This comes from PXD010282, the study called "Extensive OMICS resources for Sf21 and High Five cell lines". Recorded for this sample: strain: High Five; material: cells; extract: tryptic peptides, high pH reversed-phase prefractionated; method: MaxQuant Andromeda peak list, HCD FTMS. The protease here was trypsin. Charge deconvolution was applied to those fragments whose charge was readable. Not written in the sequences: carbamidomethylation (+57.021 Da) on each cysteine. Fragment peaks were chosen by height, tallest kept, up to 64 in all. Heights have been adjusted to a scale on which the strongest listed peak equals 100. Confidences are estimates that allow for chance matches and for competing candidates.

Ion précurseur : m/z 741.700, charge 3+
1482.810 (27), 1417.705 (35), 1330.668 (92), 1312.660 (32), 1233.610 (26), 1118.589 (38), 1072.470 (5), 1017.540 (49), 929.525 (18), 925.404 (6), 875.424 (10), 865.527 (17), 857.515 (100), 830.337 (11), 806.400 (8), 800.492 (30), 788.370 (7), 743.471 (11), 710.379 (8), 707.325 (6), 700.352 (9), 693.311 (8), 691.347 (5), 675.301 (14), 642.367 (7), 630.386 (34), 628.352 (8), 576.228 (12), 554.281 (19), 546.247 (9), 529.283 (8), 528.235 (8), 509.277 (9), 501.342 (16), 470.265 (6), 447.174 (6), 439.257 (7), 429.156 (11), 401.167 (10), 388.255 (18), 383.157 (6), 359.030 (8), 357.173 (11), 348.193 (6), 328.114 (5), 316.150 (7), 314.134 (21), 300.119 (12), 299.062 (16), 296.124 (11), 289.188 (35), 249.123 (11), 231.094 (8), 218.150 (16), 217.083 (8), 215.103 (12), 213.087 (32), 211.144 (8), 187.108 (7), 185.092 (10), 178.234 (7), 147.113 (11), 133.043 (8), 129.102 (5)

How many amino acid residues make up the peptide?
21 residues long.

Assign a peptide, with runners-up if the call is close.
VDTETFLSPDTCGGIELVAAK, confident, 99%

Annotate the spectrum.
857.515: y9
1330.668: y13
1017.540: y10
1118.589: y11
289.188: y3
1417.705: y14
630.386: y6
213.087: int(PD)
1312.660: y13-H2O
800.492: y8
1233.610: y12
314.134: int(PDT)
388.255: y4
501.342: y5
218.150: y2
675.301: b6-H2O
215.103: b2
300.119: int(SPD)
147.113: y1
296.124: int(PDT-H2O)
249.123: int(TF)
743.471: y7
875.424: b8-H2O
185.092: int(SP)
401.167: int(SPDT)
509.277: y10++
700.352: y14-H2O++
546.247: b5
217.083: int(DT)
528.235: b5-H2O
806.400: b7
133.043: imm C(cam)
693.311: b6
316.150: b3
788.370: b7-H2O
187.108: a2
447.174: int(DTET)
348.193: int(FLS)
129.102: y1-H2O

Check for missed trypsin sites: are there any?
It has none.